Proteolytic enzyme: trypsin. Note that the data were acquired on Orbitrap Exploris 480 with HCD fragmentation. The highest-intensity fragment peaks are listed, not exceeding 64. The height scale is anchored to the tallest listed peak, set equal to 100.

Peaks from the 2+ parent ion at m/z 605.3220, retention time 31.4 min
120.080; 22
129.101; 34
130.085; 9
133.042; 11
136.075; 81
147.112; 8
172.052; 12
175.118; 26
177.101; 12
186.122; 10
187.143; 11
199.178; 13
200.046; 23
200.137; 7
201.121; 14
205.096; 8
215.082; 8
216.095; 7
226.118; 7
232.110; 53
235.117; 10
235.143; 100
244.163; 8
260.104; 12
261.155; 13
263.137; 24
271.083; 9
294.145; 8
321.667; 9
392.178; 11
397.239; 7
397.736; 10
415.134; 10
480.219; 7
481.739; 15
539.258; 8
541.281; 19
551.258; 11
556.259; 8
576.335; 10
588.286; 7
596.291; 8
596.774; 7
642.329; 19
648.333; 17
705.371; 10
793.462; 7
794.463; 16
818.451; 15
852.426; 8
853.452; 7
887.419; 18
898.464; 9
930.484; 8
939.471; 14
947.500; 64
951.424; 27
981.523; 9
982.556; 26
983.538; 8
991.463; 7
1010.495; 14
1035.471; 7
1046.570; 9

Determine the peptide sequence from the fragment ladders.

The uncharged mass of the precursor at m/z 605.3220 (2+) is 1208.629 Da.

Here is the y series, read from the C-terminus and starting from water plus a proton (19.018):
y1 147.112: +128.094 = K
y2 261.155: +114.043 = N
y? 576.335: +315.180 = a stretch that the mass alone does not identify
y? 705.371: +129.036 = E
y? 818.451: +113.080 = L/I
y? 947.500: +129.049 = E
y? 1046.570: +99.070 = V
Interval from the last y ion to the full peptide (MH+): 163.07 = Y

Beginning at a proton (1.007), read the b ions from the N-terminus:
b2 263.137: +262.130 = perhaps V + Y (order unknown)
b3 392.178: +129.041 = E

So far the sequence reads YVELE[315.180 Da]NK, with masses in place of the unread parts. Leu and Ile weigh the same, so both are written L.

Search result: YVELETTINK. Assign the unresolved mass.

315.180 Da is TTI, whose residues add up to 315.179.
Its calculated mass is 1208.629 Da, and the precursor gives 1208.629.

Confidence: 99%
Ions assigned:
129.10,y(1)-H2O
130.09,y(1)-NH3
136.08,Y immonium
147.11,y(1)
235.14,a(2)
261.16,y(2)
263.14,b(2)
392.18,b(3)
576.34,y(5)
705.37,y(6)
818.45,y(7)
930.48,y(8)-NH3
947.50,y(8)
1046.57,y(9)